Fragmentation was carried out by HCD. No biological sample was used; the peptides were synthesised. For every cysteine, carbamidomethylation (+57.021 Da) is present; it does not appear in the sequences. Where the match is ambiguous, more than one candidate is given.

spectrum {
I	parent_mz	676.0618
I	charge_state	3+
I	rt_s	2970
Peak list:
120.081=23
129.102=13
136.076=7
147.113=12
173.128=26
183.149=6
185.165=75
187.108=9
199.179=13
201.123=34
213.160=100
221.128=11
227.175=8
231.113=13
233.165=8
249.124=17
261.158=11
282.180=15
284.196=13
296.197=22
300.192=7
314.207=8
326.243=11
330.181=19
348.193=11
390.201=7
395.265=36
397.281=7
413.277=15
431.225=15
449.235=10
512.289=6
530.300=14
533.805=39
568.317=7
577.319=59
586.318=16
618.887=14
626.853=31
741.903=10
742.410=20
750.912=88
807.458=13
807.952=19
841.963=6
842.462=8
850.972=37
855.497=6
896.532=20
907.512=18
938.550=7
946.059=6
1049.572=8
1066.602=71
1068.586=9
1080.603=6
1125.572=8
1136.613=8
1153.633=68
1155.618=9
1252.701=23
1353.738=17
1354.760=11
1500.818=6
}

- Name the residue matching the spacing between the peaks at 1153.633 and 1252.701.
  The gap equals 99.068 and corresponds to valine (V), which has a residue mass of 99.068.

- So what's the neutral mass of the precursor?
  2025.164 Da, the result of (m/z minus 1.00728) times 3.

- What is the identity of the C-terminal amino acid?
  Residue: lysine (K).

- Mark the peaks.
  147.113 (y1), 390.201 (y3), 586.318 (y5), 855.497 (y7), 1066.602 (y9), 533.805 (y9(2+)), 1153.633 (y10), 577.319 (y10(2+)), 1252.701 (y11), 626.853 (y11(2+)), 1353.738 (y12), 1500.818 (y13), 750.912 (y13(2+)), 807.458 (y14(2+)), 850.972 (y15(2+)), 907.512 (y16(2+)), 213.160 (b2), 326.243 (b3), 413.277 (b4), 129.102 (y1-18), 1049.572 (y9-17), 1136.613 (y10-17), 741.903 (y13-18(2+)), 841.963 (y15-18(2+)), 842.462 (y15-17(2+)), 395.265 (b4-18), 185.165 (a2), 173.128 (internal-IS-28), 187.108 (internal-VS), 199.179 (internal-LI-28), 201.123 (internal-IS), 221.128 (internal-FT-28), 227.175 (internal-LI), 231.113 (internal-FT-18), 233.165 (internal-IF-28), 249.124 (internal-FT), 261.158 (internal-IF), 296.197 (internal-LIS-18), 314.207 (internal-LIS), 330.181 (internal-SIF-18), 348.193 (internal-SIF), 120.081 (imm F)

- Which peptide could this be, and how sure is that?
  - VLISIFTVSPNLRPVNEK 0.99

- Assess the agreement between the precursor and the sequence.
  The calculated m/z equals 676.0614; accordingly, the error equals +0.6 ppm.